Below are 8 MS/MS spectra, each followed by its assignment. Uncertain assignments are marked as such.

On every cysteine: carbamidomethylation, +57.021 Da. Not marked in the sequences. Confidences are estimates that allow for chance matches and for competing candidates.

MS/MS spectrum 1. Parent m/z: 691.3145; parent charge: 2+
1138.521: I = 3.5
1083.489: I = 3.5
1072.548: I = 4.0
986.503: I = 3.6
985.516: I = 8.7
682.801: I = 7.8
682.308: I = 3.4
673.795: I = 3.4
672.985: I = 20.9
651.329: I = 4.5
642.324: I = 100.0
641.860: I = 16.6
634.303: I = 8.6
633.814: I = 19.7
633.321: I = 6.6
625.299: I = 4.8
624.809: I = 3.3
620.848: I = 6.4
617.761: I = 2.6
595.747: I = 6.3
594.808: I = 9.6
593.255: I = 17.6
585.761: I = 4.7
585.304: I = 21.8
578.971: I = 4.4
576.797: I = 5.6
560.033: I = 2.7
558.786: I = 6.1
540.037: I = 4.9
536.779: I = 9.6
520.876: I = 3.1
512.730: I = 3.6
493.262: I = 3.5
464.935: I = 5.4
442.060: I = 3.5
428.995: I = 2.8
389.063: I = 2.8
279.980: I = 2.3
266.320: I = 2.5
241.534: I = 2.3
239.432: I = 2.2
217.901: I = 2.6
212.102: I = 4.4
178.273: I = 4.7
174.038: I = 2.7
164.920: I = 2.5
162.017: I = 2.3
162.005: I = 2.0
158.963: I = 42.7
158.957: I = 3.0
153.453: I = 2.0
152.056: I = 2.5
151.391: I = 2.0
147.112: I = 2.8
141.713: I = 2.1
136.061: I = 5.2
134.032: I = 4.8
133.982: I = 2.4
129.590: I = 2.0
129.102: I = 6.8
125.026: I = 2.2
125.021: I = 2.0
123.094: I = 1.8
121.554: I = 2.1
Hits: unknown

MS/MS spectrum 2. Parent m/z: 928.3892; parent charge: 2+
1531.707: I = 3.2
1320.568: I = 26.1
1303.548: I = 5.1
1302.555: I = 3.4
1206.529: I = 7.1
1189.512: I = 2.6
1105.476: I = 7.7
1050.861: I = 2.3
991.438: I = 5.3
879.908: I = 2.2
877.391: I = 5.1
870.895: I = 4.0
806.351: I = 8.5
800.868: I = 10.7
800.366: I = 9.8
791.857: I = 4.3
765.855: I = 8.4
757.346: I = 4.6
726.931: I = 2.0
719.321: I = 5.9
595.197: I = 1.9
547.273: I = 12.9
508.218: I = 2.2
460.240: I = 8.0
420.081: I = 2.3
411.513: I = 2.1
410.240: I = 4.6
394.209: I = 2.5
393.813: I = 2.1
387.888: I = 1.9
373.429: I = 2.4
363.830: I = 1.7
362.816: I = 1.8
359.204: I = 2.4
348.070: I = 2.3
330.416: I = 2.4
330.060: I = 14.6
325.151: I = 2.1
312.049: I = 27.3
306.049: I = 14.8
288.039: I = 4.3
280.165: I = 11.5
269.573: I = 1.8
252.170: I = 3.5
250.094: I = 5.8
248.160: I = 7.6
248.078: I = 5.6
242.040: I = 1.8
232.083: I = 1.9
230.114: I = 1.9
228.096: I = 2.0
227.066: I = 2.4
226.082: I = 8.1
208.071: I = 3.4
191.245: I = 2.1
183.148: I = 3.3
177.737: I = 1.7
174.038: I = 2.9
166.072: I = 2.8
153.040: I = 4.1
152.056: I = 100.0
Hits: {"SAS(+79.97)PINTNNASGDSPDTK": 0.98}
Modified residues: phosphorylation on S3
Monoisotopic mass: 1854.7633 Da
Backbone bonds with an ion: 11 of 17
Annotation:
- 228.096: b3-98
- 248.160: y2
- 325.151: b4-98
- 460.240: y4
- 547.273: y5
- 719.321: y7
- 757.346: y15-17^2
- 765.855: y15^2
- 800.366: y16-98^2
- 800.868: y16-98^2+i
- 806.351: y8
- 877.391: y9
- 991.438: y10
- 1105.476: y11
- 1206.529: y12
- 1302.555: y13-18
- 1303.548: y13-17
- 1320.568: y13

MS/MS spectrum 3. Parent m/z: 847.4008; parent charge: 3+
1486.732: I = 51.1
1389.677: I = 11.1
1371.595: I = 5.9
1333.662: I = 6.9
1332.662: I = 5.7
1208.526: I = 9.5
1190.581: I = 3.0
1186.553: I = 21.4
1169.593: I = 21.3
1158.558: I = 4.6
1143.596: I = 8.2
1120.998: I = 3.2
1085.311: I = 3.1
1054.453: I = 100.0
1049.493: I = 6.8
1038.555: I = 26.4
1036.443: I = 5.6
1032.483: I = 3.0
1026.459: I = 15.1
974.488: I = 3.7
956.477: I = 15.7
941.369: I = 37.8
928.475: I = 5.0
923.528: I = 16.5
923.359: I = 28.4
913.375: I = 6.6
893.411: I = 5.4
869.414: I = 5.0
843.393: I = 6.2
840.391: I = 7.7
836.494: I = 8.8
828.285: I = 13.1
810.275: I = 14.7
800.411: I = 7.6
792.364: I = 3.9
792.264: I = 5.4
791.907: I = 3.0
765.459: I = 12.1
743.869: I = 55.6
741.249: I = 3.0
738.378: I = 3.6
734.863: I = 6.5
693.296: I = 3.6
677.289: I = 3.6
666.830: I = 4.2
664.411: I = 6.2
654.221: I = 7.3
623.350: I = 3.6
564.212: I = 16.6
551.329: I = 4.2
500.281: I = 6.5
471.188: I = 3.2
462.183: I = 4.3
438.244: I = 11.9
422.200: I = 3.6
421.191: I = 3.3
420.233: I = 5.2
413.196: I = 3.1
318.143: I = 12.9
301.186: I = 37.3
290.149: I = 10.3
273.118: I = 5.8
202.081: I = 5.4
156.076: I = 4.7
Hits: {"SRT(+79.97)NDSSLLPGYMDSATLLHPGK": 0.50, "S(+79.97)RTNDSSLLPGYMDSATLLHPGK": 0.45}
Annotation for the first candidate:
- 301.186: y3
- 318.143: internal-PGY
- 420.233: y4-18
- 422.200: b8-98^2
- 438.244: y4
- 462.183: b8-18^2
- 471.188: b8^2
- 551.329: y5
- 564.212: internal-PGYMD
- 654.221: b5
- 664.411: y6
- 666.830: y12^2
- 677.289: b12-18^2
- 734.863: y14-18^2
- 741.249: b6
- 743.869: y14^2
- 765.459: y7
- 800.411: y15^2
- 810.275: b7-18
- 828.285: b7
- 836.494: y8
- 843.393: b8-98
- 913.375: a8
- 923.359: b8-18
- 923.528: y9
- 941.369: b8
- 956.477: b9-98
- 1026.459: a9
- 1036.443: b9-18
- 1038.555: y10
- 1054.453: b9
- 1169.593: y11
- 1208.526: b11
- 1332.662: y12
- 1333.662: y12+i
- 1371.595: b12
- 1389.677: y13
- 1486.732: y14

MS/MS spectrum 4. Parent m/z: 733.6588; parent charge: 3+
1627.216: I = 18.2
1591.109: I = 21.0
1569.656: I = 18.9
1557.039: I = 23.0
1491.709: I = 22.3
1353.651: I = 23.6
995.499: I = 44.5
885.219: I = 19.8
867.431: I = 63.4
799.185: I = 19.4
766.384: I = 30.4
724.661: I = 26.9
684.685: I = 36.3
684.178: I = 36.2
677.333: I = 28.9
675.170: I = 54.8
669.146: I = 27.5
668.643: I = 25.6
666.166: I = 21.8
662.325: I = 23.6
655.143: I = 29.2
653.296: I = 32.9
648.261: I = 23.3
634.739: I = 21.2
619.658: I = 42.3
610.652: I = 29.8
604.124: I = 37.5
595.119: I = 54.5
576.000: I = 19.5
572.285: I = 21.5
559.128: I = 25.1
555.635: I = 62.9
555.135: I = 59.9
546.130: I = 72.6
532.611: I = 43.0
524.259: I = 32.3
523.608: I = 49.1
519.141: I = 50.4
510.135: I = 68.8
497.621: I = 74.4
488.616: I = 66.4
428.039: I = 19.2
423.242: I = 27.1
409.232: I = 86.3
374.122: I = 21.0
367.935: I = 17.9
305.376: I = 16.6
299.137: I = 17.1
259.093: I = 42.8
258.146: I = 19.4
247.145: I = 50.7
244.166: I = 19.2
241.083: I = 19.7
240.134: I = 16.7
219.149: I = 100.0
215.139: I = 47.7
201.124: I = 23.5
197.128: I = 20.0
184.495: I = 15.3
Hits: none found

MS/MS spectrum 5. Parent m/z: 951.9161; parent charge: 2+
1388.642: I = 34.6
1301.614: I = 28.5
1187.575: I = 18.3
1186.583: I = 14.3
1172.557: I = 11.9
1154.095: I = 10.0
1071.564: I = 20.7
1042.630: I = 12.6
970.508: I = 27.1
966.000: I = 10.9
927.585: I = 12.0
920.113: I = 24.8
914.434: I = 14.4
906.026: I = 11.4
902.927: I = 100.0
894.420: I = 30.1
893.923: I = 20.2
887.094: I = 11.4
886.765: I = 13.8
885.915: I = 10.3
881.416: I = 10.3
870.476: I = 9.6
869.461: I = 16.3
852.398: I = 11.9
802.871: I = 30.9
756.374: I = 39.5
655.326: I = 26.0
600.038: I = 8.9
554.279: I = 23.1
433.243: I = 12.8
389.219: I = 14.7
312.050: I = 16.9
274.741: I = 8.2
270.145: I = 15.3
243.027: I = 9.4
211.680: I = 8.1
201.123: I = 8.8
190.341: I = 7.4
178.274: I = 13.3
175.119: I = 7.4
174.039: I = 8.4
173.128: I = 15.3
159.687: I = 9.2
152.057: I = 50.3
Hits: {"TVS(+79.97)FSDDTTLTTHQNR": 0.95}
Modified residues: phosphorylation on S3
Monoisotopic mass: 1901.8157 Da
Backbone bonds with an ion: 11 of 15
Annotation:
- 173.128: a2
- 175.119: y1
- 201.123: b2
- 270.145: b3-98
- 554.279: y4
- 655.326: y5
- 756.374: y6
- 802.871: y14-98^2
- 852.398: y15-98^2
- 869.461: y7
- 870.476: y7+i
- 902.927: parent-98^2
- 970.508: y8
- 1071.564: y9
- 1186.583: y10
- 1187.575: y10+i
- 1301.614: y11
- 1388.642: y12

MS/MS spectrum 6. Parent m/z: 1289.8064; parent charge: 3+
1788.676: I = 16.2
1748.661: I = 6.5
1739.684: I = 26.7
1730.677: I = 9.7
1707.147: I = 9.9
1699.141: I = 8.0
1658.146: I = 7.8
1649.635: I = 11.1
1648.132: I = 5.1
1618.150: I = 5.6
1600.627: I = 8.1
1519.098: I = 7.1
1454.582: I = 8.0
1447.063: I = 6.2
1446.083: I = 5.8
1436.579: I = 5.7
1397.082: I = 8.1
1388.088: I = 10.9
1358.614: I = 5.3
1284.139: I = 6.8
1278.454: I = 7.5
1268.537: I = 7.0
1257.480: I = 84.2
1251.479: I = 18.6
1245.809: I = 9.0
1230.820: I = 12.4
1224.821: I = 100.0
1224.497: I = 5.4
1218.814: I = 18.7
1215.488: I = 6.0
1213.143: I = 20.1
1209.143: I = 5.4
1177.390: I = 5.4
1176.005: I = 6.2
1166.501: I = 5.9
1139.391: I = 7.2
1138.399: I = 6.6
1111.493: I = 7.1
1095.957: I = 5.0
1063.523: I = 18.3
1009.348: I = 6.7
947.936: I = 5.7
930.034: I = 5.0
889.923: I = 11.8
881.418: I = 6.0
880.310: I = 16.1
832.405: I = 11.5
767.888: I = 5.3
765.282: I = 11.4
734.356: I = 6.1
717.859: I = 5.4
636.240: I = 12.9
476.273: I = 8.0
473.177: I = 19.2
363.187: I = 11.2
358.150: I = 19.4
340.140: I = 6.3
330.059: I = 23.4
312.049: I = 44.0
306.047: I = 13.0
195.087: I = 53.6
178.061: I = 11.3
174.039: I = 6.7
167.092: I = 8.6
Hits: {"GHYDYEDEES(+79.97)DEEES(+79.97)DDETNQKSNKEELSEK": 0.95}
Modified residues: phosphorylation on S10 and phosphorylation on S15
Monoisotopic mass: 3866.4001 Da
Backbone bonds with an ion: 16 of 30
Annotation:
- 167.092: a2
- 195.087: b2
- 340.140: b3-18
- 358.150: b3
- 363.187: y3
- 473.177: b4
- 476.273: y4
- 636.240: b5
- 734.356: y6
- 765.282: b6
- 767.888: y13^2
- 832.405: y14^2
- 880.310: b7
- 889.923: y15^2
- 1009.348: b8
- 1063.523: y9
- 1138.399: b9
- 1139.391: b9+i
- 1215.488: y20-18^2
- 1224.497: y20^2
- 1284.139: parent-17^3

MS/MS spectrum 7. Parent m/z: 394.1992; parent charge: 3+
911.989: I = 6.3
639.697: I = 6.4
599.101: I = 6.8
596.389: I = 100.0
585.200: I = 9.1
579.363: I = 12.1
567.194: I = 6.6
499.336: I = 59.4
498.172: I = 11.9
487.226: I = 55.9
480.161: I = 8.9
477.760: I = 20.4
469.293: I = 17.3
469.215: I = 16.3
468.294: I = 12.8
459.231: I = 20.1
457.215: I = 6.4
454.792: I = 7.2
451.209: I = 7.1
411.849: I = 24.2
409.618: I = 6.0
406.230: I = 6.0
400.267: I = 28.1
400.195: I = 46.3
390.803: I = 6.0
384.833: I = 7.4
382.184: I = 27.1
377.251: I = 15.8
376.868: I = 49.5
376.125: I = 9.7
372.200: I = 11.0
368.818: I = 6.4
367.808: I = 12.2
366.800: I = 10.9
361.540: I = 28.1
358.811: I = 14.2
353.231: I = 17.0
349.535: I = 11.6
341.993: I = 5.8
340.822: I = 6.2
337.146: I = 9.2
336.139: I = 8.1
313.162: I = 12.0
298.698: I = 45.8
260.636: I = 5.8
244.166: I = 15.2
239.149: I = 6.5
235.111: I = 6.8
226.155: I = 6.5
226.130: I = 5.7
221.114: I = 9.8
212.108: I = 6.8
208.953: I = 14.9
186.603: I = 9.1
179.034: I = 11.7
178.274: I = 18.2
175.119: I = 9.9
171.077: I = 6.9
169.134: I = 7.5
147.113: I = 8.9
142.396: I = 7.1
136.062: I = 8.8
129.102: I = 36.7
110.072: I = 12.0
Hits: {"S(+79.97)RSSSPVRPK": 0.80, "SRS(+79.97)SSPVRPK": 0.15}
Annotation for the first candidate:
- 129.102: y1-18
- 147.113: y1
- 226.130: b2-98
- 226.155: y2-18
- 244.166: y2
- 298.698: y5^2
- 313.162: b3-98
- 353.231: internal-PVR
- 361.540: parent-98^3
- 400.195: b4-98
- 400.267: y3
- 469.215: b8^2
- 480.161: b4-18
- 487.226: b5-98
- 498.172: b4
- 499.336: y4
- 567.194: b5-18
- 579.363: y5-17
- 585.200: b5
- 596.389: y5

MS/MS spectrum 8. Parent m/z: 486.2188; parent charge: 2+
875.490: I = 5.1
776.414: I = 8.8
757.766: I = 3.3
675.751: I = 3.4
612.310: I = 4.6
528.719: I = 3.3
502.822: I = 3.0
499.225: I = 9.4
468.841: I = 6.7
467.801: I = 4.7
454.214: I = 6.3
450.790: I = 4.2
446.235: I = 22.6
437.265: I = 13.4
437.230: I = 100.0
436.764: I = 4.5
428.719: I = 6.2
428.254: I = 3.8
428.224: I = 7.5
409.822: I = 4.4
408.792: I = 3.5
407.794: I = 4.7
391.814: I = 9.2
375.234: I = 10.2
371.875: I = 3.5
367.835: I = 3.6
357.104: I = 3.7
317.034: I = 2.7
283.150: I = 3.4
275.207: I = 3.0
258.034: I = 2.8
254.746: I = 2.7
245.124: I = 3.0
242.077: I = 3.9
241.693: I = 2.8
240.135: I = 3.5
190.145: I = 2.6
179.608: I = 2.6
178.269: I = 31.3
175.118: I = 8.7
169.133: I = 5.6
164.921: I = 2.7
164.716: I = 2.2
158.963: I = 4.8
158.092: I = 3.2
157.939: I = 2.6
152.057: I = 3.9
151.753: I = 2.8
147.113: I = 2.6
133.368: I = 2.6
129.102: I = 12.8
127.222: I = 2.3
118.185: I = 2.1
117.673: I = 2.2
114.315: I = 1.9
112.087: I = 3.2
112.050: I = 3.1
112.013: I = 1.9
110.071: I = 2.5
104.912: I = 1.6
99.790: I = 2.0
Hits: {"RGS(+79.97)TDISR": 0.65, "RGST(+79.97)DISR": 0.30}
Annotation for the first candidate:
- 112.087: imm R-17
- 158.092: y1-17
- 175.118: y1
- 245.124: y2-17
- 283.150: b3-98
- 375.234: y3
- 437.230: parent-98^2
- 499.225: b5-98
- 612.310: b6-98

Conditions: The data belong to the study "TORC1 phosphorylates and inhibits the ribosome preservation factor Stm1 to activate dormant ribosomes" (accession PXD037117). Species in the dataset: Saccharomyces cerevisiae and Homo sapiens. Data were collected on Orbitrap Fusion Lumos.